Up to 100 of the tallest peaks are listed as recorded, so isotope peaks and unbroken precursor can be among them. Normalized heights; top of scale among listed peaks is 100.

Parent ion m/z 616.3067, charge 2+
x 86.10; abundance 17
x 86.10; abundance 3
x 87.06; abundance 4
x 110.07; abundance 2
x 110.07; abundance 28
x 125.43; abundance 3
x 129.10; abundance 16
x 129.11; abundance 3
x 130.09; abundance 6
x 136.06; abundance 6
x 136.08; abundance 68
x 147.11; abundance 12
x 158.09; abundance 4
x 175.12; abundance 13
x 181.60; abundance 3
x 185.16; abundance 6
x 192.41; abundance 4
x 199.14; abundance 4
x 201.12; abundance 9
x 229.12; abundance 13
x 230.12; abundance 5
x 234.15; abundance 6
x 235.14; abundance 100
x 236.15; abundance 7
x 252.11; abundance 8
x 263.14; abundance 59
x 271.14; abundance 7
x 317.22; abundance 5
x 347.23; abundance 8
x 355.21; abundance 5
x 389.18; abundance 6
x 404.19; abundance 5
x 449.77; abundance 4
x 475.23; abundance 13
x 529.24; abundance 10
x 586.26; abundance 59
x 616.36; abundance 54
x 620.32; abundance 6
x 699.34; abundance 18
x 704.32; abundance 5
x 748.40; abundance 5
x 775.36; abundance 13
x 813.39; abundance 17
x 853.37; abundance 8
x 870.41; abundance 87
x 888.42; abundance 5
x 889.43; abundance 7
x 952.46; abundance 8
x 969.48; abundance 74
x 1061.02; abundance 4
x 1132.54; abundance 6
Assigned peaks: 147.11: y1 +K | 529.24: y5 | 586.26: y6 +G | 699.34: y7 +L | 813.39: y8 +N | 870.41: y9 +G | 969.48: y10 +V | 1132.54: y11 +Y | 263.14: b2 +VY | 129.10: y1-H2O | 130.09: y1-NH3 | 952.46: y10-NH3 | 235.14: a2 | 271.14: int VGN | 86.10: imm(L/I) | 87.06: imm(N) | 136.08: imm(Y) | 236.15: a2 isotope
What it could be:
- VYVGNLGN(-17.03)NGNK (very low, 25%)
- VYVGNLGNN(-17.03)GNK (very low, 25%)
- VYVGNLGNNGN(-17.03)K (very low, 25%)
- something unlisted (very low, 25%)
The fragments leave the site open.

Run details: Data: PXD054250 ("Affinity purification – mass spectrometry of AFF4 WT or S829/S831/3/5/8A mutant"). The specimen is from Homo sapiens. Sample details: strain: HEK293T; material: cells; treatment: insulin; dose: 100 nM; time: 30 min; extract: anti-FLAG immunoprecipitation. Digestion protease: trypsin. The peptides were measured on Orbitrap Fusion Lumos. Fragment peaks have been charge-reduced to 1+ wherever their charge could be determined.